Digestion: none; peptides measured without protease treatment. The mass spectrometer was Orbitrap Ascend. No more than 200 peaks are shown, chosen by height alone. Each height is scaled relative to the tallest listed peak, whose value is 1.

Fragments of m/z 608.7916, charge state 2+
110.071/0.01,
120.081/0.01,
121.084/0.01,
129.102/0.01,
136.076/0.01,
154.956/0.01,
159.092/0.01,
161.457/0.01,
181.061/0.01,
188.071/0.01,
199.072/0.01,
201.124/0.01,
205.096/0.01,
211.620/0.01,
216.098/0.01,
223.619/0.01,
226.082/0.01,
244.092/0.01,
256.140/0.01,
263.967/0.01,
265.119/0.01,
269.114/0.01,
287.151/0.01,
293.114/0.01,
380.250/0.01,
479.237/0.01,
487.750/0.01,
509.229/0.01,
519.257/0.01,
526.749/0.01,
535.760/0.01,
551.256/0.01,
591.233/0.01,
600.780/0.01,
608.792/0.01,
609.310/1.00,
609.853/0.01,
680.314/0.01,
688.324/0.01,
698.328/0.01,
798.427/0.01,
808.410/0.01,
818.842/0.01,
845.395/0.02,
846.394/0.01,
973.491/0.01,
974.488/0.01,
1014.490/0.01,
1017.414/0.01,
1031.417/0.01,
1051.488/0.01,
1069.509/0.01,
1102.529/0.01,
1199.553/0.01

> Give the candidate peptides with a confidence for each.
NEKFFRNDF 99%

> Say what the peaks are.
m/z 845.395: y6
m/z 608.792: parent++
m/z 973.491: y7
m/z 698.328: y5
m/z 1051.488: b8
m/z 1102.529: y8
m/z 120.081: F immonium
m/z 216.098: a2
m/z 846.394: y6 M+1
m/z 680.314: y5-H2O
m/z 551.256: y4
m/z 226.082: b2-H2O
m/z 974.488: y7 M+1
m/z 519.257: b4
m/z 244.092: b2
m/z 121.084: F immonium M+1

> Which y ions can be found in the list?
y4, y5, y6, y7 and y8.